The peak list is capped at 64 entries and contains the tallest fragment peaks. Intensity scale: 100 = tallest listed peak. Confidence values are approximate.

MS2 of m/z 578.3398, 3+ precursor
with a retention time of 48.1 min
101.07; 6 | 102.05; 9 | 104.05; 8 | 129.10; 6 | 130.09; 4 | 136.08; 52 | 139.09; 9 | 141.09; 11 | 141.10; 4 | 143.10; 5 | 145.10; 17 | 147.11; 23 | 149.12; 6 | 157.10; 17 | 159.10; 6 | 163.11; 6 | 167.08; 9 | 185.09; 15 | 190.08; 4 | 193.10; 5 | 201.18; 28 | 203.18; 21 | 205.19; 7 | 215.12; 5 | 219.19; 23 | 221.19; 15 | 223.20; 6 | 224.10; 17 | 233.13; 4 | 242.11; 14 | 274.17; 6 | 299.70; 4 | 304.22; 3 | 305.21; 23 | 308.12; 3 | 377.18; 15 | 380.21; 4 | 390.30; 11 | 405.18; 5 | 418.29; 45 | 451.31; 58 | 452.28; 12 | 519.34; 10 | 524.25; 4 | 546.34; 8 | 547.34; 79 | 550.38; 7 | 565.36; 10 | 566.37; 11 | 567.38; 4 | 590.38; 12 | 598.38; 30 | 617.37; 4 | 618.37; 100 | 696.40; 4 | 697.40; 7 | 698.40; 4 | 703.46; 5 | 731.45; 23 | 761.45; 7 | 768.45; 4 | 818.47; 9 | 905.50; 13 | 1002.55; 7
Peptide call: (itraq8)-IEAIPSGYFK(itraq8)
Match confidence: 0.99
Modified residues: an iTRAQ 8-plex tag on the N-terminus and an iTRAQ 8-plex tag on K10
Formula: C68[13C]14H129N17[15N]2O21
Calculated monoisotopic mass: 1732.0021 Da
Intensity explained: 63%
Bond coverage: 9 of 9
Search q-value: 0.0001
Source protein: Proline and arginine rich end leucine rich repeat protein (PRELP, A0A8C2R371)
Residues: 295-304
Protein's organism: Capra hircus
Precursor neutral mass: 1731.998 Da
Order not shown by the fragments: none
Labelled peaks: 102.05 = imm E, 136.08 = imm Y, 157.10 = int PS-CO, 167.08 = int PS-H2O, 185.09 = int PS, 224.10 = int PSG-H2O, 242.11 = int PSG, 299.70 = y2 2+, 305.21 = cleaved tag, 308.12 = int SGY, 390.30 = a1, 418.29 = b1, 451.31 = y1, 519.34 = a2, 547.34 = b2, 590.38 = a3, 598.38 = y2, 618.37 = b3, 703.46 = a4, 731.45 = b4, 761.45 = y3, 818.47 = y4, 905.50 = y5, 1002.55 = y6

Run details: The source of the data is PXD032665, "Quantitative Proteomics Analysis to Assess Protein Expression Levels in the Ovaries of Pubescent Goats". Sample organism: Capra hircus. Enzymatic digestion was performed using trypsin. Acquired on Q Exactive HF.